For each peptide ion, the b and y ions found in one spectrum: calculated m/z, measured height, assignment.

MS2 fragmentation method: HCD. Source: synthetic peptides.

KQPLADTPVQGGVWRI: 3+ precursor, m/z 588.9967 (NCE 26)
132.102 23 y1
257.161 60 b2
269.671 4 b5++
287.179 18 y4++
288.203 70 y2
315.690 7 y5++
327.184 10 b6++
344.200 12 y6++
354.214 5 b3
377.708 138 b7++
408.230 171 y7++
426.235 198 b8++
457.764 7 y8++
467.298 52 b4
474.282 248 y3
475.769 72 b9++
506.290 402 y9++
538.335 56 b5
539.798 57 b10++
556.814 42 y10++
568.309 62 b11++
573.351 57 y4
596.820 26 b12++
630.372 221 y5
646.354 12 b13++
649.846 4 y12++
653.362 118 b6
687.394 999 y6
739.394 5 b14++
754.409 624 b7
754.915 71 y14++
815.452 709 y7
817.444 35 b15++
851.462 7 b8
914.521 76 y8
950.531 240 b9
1011.573 60 y9
1078.589 10 b10
1112.621 5 y10
1135.611 4 b11
1192.632 8 b12
1227.648 3 y11
1298.685 4 y12

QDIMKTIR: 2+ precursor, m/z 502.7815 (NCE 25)
175.119 358 y1
244.093 373 b2
288.203 999 y2
324.697 116 y5++
357.177 343 b3
381.239 500 y6++
389.251 500 y3
438.752 232 y7++
488.217 33 b4
517.346 524 y4
648.386 713 y5
761.470 524 y6
830.444 72 b7
876.497 168 y7

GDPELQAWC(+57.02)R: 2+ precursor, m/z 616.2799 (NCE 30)
173.056 34 b2
175.119 65 y1
270.108 28 b3
335.150 83 y2
399.151 72 b4
417.208 7 y6++
512.235 116 b5
521.229 219 y3
530.256 999 y8++
587.769 13 y9++
592.266 368 y4
640.294 30 b6
711.331 25 b7
720.325 474 y5
833.409 482 y6
962.451 183 y7
1059.504 109 y8